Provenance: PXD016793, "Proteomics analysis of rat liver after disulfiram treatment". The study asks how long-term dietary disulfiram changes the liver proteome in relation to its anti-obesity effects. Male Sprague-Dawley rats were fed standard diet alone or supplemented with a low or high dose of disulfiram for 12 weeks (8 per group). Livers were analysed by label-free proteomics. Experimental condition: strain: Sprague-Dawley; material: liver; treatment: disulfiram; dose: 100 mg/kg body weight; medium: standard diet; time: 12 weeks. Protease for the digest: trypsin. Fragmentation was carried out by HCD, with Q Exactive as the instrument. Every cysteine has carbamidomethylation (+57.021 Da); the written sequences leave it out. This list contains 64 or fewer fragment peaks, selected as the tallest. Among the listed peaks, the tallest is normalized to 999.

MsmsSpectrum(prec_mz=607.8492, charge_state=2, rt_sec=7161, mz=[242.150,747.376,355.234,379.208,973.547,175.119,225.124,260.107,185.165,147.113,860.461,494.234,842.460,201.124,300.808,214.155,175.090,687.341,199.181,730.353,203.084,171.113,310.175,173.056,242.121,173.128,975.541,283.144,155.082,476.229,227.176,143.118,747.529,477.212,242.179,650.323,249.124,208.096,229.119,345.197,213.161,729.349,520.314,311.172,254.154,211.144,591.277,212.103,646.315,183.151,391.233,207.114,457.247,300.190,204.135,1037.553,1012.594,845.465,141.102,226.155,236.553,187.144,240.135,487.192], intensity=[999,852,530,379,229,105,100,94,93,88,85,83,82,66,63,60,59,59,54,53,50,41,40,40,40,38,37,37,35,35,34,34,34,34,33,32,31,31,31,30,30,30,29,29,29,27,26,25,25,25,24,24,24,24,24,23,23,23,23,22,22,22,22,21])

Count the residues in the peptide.
Its length is 11 residues.

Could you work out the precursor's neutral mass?
Neutral mass: 1213.684 Da; formula: (m/z − 1.00728) × 2.

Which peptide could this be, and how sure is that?
LQLIPGVN(deam)GFR
Match confidence: 0.99

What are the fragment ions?
| m/z | ion |
|---|---|
| 155.082 | int PG |
| 173.056 | int N(deam)G |
| 175.119 | y1 |
| 183.151 | int IP-CO |
| 199.181 | int LI-CO |
| 211.144 | int IP |
| 214.155 | a2 |
| 225.124 | b2-NH3 |
| 227.176 | int LI |
| 242.150 | b2 |
| 355.234 | b3 |
| 379.208 | y3 |
| 477.212 | y4-NH3 |
| 494.234 | y4 |
| 650.323 | y6 |
| 730.353 | y7-NH3 |
| 747.376 | y7 |
| 860.461 | y8 |
| 973.547 | y9 |

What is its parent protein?
Kynureninase (Kynu, P70712), residues 320 to 330.

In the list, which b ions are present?
b2 and b3.

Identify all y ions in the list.
y1, y3, y4, y6, y7, y8 and y9.

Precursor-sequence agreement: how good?
Calculation gives m/z 607.8482, hence an error of +1.6 ppm.